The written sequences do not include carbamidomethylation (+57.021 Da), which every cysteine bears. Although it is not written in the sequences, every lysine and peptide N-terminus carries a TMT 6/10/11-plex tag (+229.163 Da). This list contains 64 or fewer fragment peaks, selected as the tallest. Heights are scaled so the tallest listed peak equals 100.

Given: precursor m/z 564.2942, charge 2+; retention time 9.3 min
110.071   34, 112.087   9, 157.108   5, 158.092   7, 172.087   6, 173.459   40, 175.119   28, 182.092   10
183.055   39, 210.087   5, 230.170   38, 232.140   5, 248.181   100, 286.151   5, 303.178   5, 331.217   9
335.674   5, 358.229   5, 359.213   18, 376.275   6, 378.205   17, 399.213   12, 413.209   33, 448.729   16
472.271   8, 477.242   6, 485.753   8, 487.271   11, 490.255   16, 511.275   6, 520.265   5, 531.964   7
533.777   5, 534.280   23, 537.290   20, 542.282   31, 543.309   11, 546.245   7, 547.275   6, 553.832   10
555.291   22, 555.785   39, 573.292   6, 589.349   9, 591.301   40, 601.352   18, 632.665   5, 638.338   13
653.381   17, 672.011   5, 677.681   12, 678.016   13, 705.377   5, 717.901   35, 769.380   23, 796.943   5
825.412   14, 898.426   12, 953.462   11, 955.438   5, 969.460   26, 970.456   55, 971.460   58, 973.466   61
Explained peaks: Imm-H at 110.071; Imm-R-NH3 at 112.087; y1-H2O at 157.108; y1-NH3 at 158.092; y1 at 175.119; whole tag at 230.170; y2 at 232.140; y3-NH3 at 286.151; y3 at 303.178; a1 at 331.217; b1 at 359.213; b5++ at 413.209; b6++ at 448.729; b7++ at 477.242; b2 at 490.255; y5-NH3 at 520.265; y5 at 537.290; prec-H2O++ at 555.291; prec-NH3++ at 555.785; b3-H2O at 573.292; b3 at 591.301; y6 at 638.338; y7 at 769.380; b5 at 825.412; b7 at 953.462
Match: EMTPHAGR - 0.99
Modified residues: only the fixed ones | Chemical formula: C44[13C]4H79N14[15N]O14S | Cleavages seen: 6 of 7 | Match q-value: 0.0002 | Species: Homo sapiens | Neutral mass: 1126.574 Da

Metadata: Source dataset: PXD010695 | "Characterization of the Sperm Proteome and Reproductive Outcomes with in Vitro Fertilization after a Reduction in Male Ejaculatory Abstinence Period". Species sampled: Homo sapiens. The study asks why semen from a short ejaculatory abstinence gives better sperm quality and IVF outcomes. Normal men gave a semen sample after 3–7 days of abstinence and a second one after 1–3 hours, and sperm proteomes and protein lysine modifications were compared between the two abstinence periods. Recorded for this sample: material: sperm from semen; clinical group: normal. For digestion, trypsin was used. Spectra from Orbitrap Fusion, fragmentation method HCD.